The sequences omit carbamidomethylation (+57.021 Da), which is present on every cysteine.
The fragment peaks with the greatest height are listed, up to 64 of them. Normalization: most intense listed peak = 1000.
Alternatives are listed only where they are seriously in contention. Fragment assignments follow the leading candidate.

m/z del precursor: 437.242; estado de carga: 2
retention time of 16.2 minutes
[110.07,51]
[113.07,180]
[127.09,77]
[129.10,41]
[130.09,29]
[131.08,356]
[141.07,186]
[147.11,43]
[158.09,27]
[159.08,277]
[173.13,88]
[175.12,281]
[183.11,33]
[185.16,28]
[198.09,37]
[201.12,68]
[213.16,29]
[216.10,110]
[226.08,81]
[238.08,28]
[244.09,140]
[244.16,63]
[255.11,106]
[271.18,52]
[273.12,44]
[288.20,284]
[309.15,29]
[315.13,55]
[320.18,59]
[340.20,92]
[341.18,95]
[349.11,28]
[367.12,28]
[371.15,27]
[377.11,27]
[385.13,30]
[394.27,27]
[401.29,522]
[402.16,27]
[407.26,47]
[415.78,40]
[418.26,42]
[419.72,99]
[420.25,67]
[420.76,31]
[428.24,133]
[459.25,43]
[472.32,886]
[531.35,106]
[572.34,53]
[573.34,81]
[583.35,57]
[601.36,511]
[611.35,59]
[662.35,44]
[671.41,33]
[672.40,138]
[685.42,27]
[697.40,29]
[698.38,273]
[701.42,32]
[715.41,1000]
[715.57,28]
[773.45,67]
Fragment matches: {"a2": 131.08, "b2-18": 141.07, "y1-17": 158.09, "b2": 159.08, "y1": 175.12, "int TN-18": 198.09, "int TN": 216.10, "int NE-18": 226.08, "int NE": 244.09, "b3-18": 255.11, "y2-17": 271.18, "b3": 273.12, "y2": 288.20, "int NEA": 315.13, "b4-17": 385.13, "y3": 401.29, "b4": 402.16, "precursor-18^2+": 428.24, "y4": 472.32, "y5-18": 583.35, "y5": 601.36, "y6-18": 697.40, "y6-17": 698.38, "y6": 715.41}
Suggested sequence: GTNEALLR (almost certain, 99%)
Modifications: none
Explained intensity: 71%
Bonds covered: 6 of 7
Source protein: Peripherin (PRPH, P41219)
Location: 331-338
Organism: Homo sapiens
Measured neutral mass: 872.469 Da

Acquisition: The sample material stems from Homo sapiens. enzyme=trypsin. Fragment spectra were generated by HCD and measured on Orbitrap Exploris 480.